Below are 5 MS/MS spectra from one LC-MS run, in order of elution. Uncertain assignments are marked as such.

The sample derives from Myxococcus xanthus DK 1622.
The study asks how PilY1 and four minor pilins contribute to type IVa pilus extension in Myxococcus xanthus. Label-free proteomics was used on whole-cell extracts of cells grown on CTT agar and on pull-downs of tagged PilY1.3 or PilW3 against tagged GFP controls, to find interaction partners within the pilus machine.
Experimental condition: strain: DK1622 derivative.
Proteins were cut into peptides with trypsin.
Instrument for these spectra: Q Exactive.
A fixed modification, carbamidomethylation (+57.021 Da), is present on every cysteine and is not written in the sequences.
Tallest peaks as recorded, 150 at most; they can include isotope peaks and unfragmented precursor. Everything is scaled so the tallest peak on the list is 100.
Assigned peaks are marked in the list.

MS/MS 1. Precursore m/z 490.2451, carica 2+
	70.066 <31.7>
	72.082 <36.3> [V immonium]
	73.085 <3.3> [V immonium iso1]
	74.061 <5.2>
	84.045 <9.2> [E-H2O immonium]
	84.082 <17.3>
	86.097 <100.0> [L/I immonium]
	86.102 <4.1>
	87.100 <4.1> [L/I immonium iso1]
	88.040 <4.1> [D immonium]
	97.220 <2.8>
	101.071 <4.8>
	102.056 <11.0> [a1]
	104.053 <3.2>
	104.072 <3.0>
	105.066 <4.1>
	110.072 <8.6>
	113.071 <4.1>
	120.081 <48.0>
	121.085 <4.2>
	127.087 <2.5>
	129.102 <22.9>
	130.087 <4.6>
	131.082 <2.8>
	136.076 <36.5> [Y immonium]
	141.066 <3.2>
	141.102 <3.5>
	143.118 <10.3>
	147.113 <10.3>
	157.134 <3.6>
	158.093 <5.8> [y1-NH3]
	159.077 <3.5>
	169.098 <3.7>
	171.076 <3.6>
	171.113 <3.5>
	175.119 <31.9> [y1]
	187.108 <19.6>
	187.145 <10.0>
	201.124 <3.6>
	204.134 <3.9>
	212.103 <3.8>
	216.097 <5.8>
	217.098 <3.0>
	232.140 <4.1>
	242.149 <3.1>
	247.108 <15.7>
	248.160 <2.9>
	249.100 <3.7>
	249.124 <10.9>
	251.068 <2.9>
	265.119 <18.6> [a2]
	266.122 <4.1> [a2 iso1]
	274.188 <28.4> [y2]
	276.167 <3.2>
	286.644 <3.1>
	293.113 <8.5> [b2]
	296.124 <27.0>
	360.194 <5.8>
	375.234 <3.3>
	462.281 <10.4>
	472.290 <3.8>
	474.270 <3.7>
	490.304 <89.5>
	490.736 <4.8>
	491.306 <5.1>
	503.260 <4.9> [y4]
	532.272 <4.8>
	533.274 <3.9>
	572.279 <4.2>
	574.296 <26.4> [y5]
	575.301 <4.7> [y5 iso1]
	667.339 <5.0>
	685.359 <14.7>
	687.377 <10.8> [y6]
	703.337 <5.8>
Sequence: EYIANDVR, probability 0.98
Mass error: -1.4 ppm | Share of listed intensity explained: 41% | Protein: Ribonuclease D (MXAN_5981, Q1CZQ7) | Taxon: Myxococcus xanthus | Residues the ladder does not order: E1-Y2, N5-D6

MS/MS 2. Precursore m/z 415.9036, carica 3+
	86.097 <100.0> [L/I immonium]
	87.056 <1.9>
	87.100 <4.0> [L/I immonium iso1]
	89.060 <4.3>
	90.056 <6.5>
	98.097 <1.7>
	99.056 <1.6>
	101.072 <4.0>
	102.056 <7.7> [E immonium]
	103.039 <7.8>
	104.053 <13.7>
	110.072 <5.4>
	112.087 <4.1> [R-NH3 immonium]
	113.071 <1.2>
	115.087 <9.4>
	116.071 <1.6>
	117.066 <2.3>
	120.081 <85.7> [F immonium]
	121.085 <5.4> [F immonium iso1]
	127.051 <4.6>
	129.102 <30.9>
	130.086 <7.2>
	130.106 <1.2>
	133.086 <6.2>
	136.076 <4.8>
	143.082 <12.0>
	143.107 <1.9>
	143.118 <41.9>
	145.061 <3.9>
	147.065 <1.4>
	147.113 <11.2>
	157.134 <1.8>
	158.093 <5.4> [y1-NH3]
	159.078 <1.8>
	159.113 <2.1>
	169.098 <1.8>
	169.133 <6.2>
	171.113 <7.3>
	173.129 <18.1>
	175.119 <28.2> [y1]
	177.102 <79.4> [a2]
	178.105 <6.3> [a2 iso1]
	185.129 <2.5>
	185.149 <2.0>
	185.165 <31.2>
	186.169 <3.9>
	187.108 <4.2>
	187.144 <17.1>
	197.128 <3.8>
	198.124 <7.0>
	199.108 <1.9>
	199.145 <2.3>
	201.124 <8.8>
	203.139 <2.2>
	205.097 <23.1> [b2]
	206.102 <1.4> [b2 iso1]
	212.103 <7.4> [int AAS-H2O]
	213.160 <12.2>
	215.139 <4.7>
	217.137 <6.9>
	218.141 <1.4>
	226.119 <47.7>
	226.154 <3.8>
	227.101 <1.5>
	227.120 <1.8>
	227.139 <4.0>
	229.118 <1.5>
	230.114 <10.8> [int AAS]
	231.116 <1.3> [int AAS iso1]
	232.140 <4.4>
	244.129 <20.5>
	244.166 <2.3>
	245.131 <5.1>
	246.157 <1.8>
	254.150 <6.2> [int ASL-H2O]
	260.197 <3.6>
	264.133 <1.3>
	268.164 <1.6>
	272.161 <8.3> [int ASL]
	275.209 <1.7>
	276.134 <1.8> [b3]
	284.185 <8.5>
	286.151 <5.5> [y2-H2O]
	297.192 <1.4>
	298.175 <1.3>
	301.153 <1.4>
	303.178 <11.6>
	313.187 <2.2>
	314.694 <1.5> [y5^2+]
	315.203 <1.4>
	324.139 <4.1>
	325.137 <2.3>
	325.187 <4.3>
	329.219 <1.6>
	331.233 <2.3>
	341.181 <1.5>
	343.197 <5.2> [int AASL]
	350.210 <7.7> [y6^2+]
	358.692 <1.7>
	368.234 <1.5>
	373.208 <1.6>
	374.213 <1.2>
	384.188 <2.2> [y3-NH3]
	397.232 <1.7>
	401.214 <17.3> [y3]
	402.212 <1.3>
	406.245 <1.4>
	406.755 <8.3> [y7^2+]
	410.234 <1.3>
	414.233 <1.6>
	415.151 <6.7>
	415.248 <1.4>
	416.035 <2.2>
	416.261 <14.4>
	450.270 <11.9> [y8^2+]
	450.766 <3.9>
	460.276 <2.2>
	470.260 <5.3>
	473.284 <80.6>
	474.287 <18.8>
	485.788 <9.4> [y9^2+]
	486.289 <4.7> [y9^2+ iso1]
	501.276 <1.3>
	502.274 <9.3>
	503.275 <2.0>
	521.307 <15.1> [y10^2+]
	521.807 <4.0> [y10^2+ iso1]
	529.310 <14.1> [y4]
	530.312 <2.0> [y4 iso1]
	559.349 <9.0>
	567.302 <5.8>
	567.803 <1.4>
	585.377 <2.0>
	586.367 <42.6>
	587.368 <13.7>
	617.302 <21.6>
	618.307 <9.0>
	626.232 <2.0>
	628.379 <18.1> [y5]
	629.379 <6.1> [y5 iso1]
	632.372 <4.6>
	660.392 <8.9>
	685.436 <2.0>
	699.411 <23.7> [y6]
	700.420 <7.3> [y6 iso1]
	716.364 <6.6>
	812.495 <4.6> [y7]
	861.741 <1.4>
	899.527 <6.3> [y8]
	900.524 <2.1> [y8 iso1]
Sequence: GFAASLAVKPER, probability 0.99
Mass error: +1.0 ppm | Share of listed intensity explained: 42% | Protein: Lipoprotein (MXAN_2563, Q1D991) | Taxon: Myxococcus xanthus | Residues the ladder does not order: G1-F2, P10-E11

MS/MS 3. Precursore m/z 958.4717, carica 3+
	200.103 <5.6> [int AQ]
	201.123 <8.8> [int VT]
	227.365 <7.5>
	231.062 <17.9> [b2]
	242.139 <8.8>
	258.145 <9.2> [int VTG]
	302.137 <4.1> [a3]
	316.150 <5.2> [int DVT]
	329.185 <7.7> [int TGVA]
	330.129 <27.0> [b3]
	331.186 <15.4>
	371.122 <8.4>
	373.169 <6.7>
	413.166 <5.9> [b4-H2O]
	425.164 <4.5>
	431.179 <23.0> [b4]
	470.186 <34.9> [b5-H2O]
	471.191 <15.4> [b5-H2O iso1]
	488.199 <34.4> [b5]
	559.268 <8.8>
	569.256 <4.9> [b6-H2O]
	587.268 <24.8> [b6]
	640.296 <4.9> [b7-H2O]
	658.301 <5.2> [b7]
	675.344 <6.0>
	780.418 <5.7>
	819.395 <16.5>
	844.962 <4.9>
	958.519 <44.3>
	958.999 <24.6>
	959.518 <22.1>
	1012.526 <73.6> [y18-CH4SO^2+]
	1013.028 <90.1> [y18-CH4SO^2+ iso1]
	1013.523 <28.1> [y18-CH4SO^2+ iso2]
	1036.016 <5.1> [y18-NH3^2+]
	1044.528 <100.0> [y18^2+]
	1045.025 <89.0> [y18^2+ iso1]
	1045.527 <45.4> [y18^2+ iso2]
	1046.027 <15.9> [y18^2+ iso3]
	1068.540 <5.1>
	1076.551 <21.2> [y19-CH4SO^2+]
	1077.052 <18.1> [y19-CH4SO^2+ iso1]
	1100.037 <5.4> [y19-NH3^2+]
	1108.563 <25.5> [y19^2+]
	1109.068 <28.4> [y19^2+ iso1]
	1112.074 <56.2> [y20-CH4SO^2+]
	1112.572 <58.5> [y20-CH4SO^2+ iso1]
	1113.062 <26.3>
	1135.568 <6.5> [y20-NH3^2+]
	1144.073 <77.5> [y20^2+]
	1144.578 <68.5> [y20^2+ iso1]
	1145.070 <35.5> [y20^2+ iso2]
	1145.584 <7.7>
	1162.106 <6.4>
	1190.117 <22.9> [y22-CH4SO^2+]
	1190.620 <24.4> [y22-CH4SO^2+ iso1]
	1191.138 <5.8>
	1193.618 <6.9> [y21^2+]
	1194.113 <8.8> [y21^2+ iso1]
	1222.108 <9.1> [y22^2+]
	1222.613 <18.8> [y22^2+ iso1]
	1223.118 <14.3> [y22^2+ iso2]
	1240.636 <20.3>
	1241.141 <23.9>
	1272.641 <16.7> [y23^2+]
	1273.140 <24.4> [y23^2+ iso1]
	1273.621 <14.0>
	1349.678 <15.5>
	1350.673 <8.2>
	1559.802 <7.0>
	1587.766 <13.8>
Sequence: DDVTGVAQPSFERPHALGFNTM(+15.99)LQAR, probability 0.90
Mass error: +0.2 ppm | Share of listed intensity explained: 78% | Protein: DUF1302 domain-containing protein (MXAN_2659, Q1D8Z5) | Taxon: Myxococcus xanthus | Residues the ladder does not order: P9-R26

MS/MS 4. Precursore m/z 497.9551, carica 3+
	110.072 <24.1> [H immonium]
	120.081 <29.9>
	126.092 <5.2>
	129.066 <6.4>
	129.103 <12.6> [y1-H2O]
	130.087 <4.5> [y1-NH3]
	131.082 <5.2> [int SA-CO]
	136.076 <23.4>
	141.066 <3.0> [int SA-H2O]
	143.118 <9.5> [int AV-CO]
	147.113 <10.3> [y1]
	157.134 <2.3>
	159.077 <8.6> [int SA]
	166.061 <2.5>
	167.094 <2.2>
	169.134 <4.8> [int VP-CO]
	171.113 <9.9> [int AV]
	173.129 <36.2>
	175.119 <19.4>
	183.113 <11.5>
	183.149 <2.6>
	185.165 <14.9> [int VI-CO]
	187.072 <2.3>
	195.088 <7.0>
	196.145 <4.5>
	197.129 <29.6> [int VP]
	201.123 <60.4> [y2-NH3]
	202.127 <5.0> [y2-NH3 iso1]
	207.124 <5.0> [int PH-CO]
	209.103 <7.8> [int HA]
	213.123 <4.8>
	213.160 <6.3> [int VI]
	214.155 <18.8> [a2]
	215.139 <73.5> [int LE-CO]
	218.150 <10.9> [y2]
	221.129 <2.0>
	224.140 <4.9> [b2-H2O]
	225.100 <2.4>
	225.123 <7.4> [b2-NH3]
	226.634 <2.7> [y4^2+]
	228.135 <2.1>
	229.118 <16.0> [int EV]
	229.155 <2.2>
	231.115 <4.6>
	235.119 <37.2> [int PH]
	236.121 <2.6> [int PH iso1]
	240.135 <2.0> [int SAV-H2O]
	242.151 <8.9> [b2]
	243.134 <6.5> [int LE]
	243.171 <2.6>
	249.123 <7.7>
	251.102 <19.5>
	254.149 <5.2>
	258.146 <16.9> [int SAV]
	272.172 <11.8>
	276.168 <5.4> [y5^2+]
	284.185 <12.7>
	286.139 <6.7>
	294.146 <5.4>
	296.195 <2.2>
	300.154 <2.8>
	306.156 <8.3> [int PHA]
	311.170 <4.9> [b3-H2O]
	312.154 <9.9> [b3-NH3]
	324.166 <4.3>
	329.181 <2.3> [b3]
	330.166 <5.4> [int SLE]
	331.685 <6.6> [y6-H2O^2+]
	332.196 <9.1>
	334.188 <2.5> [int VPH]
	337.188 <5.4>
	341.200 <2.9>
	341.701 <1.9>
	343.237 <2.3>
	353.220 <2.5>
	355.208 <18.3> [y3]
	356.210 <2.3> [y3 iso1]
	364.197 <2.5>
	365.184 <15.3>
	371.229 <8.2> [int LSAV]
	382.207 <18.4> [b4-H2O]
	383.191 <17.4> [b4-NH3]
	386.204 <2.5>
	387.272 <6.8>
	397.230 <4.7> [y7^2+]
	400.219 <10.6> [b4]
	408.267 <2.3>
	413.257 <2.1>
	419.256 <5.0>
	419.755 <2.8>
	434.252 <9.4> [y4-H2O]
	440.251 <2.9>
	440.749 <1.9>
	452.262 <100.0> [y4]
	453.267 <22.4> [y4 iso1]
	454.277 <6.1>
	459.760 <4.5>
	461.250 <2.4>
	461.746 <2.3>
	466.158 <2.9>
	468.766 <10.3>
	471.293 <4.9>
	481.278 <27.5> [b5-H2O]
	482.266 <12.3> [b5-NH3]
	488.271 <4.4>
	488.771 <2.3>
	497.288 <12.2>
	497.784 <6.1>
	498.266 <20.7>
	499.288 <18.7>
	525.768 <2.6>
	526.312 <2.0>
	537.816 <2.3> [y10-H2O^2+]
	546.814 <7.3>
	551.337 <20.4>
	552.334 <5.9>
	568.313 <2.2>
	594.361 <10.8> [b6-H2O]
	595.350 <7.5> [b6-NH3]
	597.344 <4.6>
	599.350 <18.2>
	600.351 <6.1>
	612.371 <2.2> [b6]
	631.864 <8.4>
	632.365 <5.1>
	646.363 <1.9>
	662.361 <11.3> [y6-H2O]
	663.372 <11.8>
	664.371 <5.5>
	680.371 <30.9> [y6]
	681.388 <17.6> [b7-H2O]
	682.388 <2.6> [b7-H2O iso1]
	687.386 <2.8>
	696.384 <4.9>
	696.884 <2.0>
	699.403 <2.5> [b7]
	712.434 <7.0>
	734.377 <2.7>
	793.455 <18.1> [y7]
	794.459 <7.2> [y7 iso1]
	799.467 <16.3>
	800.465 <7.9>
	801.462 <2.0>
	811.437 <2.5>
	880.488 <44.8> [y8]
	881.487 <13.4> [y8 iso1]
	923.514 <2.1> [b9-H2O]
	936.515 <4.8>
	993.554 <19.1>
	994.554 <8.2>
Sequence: QLSAVISLEVPHAK, probability 0.99
Mass error: -1.5 ppm | Share of listed intensity explained: 60% | Protein: Adenylate kinase (adk, Q1D754) | Taxon: Myxococcus xanthus | Residues the ladder does not order: Q1-L2, V5-I6

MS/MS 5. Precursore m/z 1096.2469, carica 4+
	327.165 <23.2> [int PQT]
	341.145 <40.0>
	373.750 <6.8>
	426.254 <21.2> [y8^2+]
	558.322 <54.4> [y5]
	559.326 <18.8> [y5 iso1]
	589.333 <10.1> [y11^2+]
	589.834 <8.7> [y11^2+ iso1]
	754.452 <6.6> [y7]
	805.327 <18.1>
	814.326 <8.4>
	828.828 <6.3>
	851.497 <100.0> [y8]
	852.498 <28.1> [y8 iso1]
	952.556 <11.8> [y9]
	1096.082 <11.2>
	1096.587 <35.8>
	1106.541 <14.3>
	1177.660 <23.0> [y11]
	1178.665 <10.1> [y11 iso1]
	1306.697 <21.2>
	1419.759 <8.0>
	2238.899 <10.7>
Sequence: DVTGGSSYSIPTEYFFHPDTFYFDDDSNPQTPPVPNLSK, probability 0.60; or something else, probability 0.40